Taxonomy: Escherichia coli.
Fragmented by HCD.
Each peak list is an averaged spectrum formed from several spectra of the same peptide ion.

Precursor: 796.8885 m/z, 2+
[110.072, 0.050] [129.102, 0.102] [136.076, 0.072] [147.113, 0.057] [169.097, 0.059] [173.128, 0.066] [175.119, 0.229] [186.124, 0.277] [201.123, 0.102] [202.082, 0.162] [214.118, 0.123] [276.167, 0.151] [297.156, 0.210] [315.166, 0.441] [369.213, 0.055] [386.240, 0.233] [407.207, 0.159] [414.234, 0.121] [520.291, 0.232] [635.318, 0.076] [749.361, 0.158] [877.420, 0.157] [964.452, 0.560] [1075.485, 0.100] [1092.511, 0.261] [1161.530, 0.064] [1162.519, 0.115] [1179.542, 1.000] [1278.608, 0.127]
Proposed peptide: LSNVSQSQNDLMTR 99%
PTMs: none; Formula: C63H109N21O25S; Backbone bonds with an ion: 12 of 13; Protein: Nuclease SbcCD subunit C (sbcC, P13458); Order taken from the database: L1-S2
Identified fragments: {"y10": 1179.542, "y8": 964.452, "b3": 315.166, "internal-NV-CO": 186.124, "y9": 1092.511, "a4": 386.240, "y4": 520.291, "y1": 175.119, "b3-H2O": 297.156, "internal-SN": 202.082, "y3": 407.207, "y6": 749.361, "y7": 877.420, "y2": 276.167, "y11": 1278.608, "internal-NV": 214.118, "b4": 414.234, "y10-NH3": 1162.519, "b2": 201.123, "y9-NH3": 1075.485, "y5": 635.318, "a2": 173.128, "y10-H2O": 1161.530}